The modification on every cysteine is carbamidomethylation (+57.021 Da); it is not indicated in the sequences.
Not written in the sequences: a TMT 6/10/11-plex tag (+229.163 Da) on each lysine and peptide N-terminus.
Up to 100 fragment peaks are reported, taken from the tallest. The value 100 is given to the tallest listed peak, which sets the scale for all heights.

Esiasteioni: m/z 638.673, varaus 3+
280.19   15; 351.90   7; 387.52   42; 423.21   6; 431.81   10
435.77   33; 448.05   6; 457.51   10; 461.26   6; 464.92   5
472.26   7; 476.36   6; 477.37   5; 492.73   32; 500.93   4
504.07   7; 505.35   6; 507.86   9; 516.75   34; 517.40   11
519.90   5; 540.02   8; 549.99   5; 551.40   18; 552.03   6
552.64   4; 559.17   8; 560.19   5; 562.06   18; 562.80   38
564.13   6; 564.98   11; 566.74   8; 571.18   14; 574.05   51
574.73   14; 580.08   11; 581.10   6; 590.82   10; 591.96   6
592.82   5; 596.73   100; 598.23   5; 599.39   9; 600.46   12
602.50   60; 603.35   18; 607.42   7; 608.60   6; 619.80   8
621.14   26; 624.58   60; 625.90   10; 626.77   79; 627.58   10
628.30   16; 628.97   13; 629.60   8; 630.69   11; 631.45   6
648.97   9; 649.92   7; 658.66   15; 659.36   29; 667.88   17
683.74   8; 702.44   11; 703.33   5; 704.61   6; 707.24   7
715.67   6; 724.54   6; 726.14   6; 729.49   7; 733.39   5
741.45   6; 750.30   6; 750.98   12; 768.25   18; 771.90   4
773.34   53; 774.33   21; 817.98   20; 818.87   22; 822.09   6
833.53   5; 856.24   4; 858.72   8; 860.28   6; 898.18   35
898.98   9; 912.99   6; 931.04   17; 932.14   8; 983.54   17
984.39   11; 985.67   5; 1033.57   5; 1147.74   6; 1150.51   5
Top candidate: IVLFAPLYTSNWCT, probability 90%
PTMs: only the fixed ones
Chemical formula: C88[13C]4H137N18[15N]O23S
Calculated monoisotopic mass: 1912.9960 Da
Matched intensity: 30%
Bonds covered: 9 of 13
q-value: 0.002
Measured neutral mass: 1912.997 Da
Specificity: one end was not made by the enzyme
Peak assignments: y2 280.19 | b6(2+) 435.77 | y3-18 448.05 | b7(2+) 492.73 | b8-18(2+) 564.98 | b8(2+) 574.05 | y4 580.08 | b9(2+) 624.58 | b10(2+) 667.88 | b4 702.44 | b4 M+1 703.33 | y6 768.25 | b5 773.34 | b5 M+1 774.33 | b12(2+) 817.98 | b13(2+) 898.18 | b7 983.54 | b7 M+1 984.39

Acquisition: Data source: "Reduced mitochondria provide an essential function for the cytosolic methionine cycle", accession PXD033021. Origin (species): Paratrimastix pyriformis. Sample details: material: cells; tmt channels: differential centrifugation subcellular fractions (LOPIT). Enzyme used for proteolysis: trypsin. Mass spectrometer: Orbitrap Fusion. Fragmentation method: CID. Fragment masses are of low resolution, good to about 0.5 m/z.